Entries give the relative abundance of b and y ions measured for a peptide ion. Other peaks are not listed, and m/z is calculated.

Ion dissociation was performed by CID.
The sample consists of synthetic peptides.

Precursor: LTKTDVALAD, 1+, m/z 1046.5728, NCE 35
318.166, 1 y3;
343.234, 1 b3;
444.282, 4 b4;
488.271, 1 y5;
559.309, 10 b5;
658.377, 27 b6;
704.346, 2 y7;
729.414, 31 b7;
832.441, 7 y8;
842.498, 78 b8;
913.535, 100 b9;
933.489, 1 y9

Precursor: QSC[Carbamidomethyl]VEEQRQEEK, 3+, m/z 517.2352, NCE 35
147.113, 1 y1;
203.103, 1 y3(2+);
216.098, 1 b2;
276.155, 10 y2;
345.182, 4 y5(2+);
376.129, 1 b3;
405.198, 1 y3;
409.212, 23 y6(2+);
473.733, 28 y7(2+);
475.197, 1 b4;
509.225, 3 b8(2+);
533.257, 1 y4;
538.254, 100 y8(2+);
587.789, 33 y9(2+);
604.240, 1 b5;
637.775, 11 b10(2+);
667.804, 20 y10(2+);
702.296, 2 b11(2+);
711.320, 7 y11(2+);
733.282, 1 b6;
861.341, 1 b7

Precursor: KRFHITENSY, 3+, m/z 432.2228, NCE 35
143.105, 1 b2(2+);
182.081, 15 y1;
269.113, 3 y2;
285.169, 2 b4(2+);
285.203, 2 b2;
341.711, 2 b5(2+);
383.156, 1 y3;
392.235, 1 b6(2+);
432.198, 1 y7(2+);
432.272, 1 b3;
456.756, 3 b7(2+);
505.733, 1 y8(2+);
512.199, 1 y4;
513.778, 24 b8(2+);
557.294, 100 b9(2+);
569.331, 1 b4;
583.783, 1 y9(2+);
613.246, 1 y5;
682.415, 1 b5;
726.330, 1 y6;
783.462, 1 b6;
863.389, 1 y7;
912.505, 1 b7

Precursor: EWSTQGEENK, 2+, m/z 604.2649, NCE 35
261.156, 10 y2;
316.129, 6 b2;
352.664, 1 y6(2+);
390.198, 19 y3;
403.161, 4 b3;
403.188, 4 y7(2+);
446.704, 24 y8(2+);
504.209, 1 b4;
519.241, 8 y4;
539.744, 3 y9(2+);
576.262, 100 y5;
632.267, 5 b5;
689.289, 1 b6;
704.321, 35 y6;
805.369, 21 y7;
818.332, 2 b7;
892.401, 47 y8;
947.374, 3 b8;
1061.417, 2 b9;
1078.480, 1 y9

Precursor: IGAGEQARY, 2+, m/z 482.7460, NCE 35
171.113, 40 b2;
182.081, 8 y1;
242.150, 25 b3;
269.143, 1 y4(2+);
299.171, 7 b4;
333.664, 3 y5(2+);
338.182, 32 y2;
362.175, 3 y6(2+);
392.209, 73 b8(2+);
397.693, 74 y7(2+);
409.219, 49 y3;
426.204, 28 y8(2+);
428.214, 23 b5;
537.278, 79 y4;
556.273, 11 b6;
627.310, 10 b7;
666.321, 36 y5;
723.342, 100 y6;
783.411, 14 b8;
794.379, 78 y7;
851.401, 97 y8

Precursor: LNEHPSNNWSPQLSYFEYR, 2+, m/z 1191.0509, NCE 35
338.182, 3 y2;
357.177, 1 b3;
467.225, 5 y3;
494.236, 20 b4;
590.263, 1 b10(2+);
591.289, 1 b5;
614.293, 8 y4;
638.789, 1 b11(2+);
645.312, 1 y10(2+);
678.321, 2 b6;
738.351, 1 y11(2+);
759.360, 1 b13(2+);
777.357, 11 y5;
792.363, 6 b7;
795.373, 1 y12(2+);
802.876, 1 b14(2+);
864.389, 28 y6;
884.408, 1 b15(2+);
906.406, 11 b8;
957.942, 1 b16(2+);
977.473, 12 y7;
1012.966, 24 y16(2+);
1022.463, 1 b17(2+);
1077.487, 9 y17(2+);
1092.486, 24 b9;
1103.995, 1 b18(2+);
1105.531, 4 y8;
1179.518, 15 b10;
1202.584, 82 y9;
1276.571, 1 b11;
1289.616, 56 y10;
1404.629, 6 b12;
1475.695, 21 y11;
1517.713, 14 b13;
1589.738, 13 y12;
1604.745, 6 b14;
1703.781, 8 y13;
1767.808, 5 b15;
1790.813, 11 y14;
1887.866, 100 y15;
1914.877, 4 b16

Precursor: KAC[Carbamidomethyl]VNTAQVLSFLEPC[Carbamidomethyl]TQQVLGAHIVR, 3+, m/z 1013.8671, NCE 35
287.144, 1 b5(2+);
298.187, 1 y5(2+);
326.698, 1 y6(2+);
337.668, 1 b6(2+);
360.170, 1 b3;
373.187, 1 b7(2+);
383.240, 1 y7(2+);
387.271, 4 y3;
437.216, 1 b8(2+);
459.238, 3 b4;
524.330, 15 y4;
543.292, 2 b10(2+);
573.281, 2 b5;
586.808, 2 b11(2+);
595.367, 7 y5;
611.357, 3 y11(2+);
652.389, 35 y6;
660.342, 2 b12(2+);
674.329, 4 b6;
691.372, 2 y12(2+);
739.898, 100 y13(2+);
745.366, 6 b7;
765.473, 27 y7;
781.406, 7 b14(2+);
829.932, 5 b15(2+);
860.962, 6 y15(2+);
864.541, 15 y8;
873.425, 9 b8;
909.948, 3 b16(2+);
972.493, 23 b9;
992.600, 26 y9;
1024.501, 2 b18(2+);
1034.554, 6 y18(2+);
1084.088, 6 y19(2+);
1085.577, 18 b10;
1088.530, 5 b19(2+);
1120.659, 11 y10;
1138.064, 5 b20(2+);
1148.118, 3 y20(2+);
1172.609, 15 b11;
1183.636, 4 y21(2+);
1194.606, 4 b21(2+);
1221.706, 8 y11;
1223.117, 6 b22(2+);
1234.160, 3 y22(2+);
1291.181, 4 y23(2+);
1319.678, 8 b12;
1327.165, 5 b24(2+);
1381.737, 4 y12;
1432.762, 18 b13;
1433.241, 18 b26(2+);
1478.790, 69 y13;
1561.804, 42 b14;
1607.832, 13 y14;
1658.857, 1 b15;
1720.916, 2 y15;
1818.888, 1 b16;
1867.985, 1 y16;
1919.935, 1 b17;
1955.017, 1 y17

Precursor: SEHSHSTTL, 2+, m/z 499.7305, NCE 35
217.082, 3 b2;
233.150, 26 y2;
323.164, 3 y6(2+);
333.136, 2 b6(2+);
334.197, 2 y3;
354.141, 2 b3;
383.659, 9 b7(2+);
391.693, 61 y7(2+);
421.229, 16 y4;
434.183, 100 b8(2+);
441.173, 10 b4;
558.288, 6 y5;
578.232, 15 b5;
645.320, 10 y6;
665.264, 11 b6;
766.311, 18 b7;
782.379, 16 y7;
867.359, 2 b8

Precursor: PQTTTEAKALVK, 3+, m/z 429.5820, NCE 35
147.113, 14 y1;
180.136, 1 y3(2+);
215.655, 4 y4(2+);
226.119, 23 b2;
246.181, 14 y2;
279.702, 4 y5(2+);
315.221, 100 y6(2+);
327.166, 8 b3;
359.265, 9 y3;
379.742, 6 y7(2+);
430.266, 1 y8(2+);
430.302, 1 y4;
464.740, 15 b9(2+);
480.790, 7 y9(2+);
521.282, 16 b10(2+);
529.262, 19 b5;
531.314, 73 y10(2+);
558.397, 54 y5;
570.817, 64 b11(2+);
595.343, 60 y11(2+);
629.434, 12 y6;
658.304, 21 b6;
729.341, 11 b7;
758.477, 3 y7;
857.436, 2 b8;
859.525, 2 y8;
960.572, 1 y9;
1041.557, 1 b10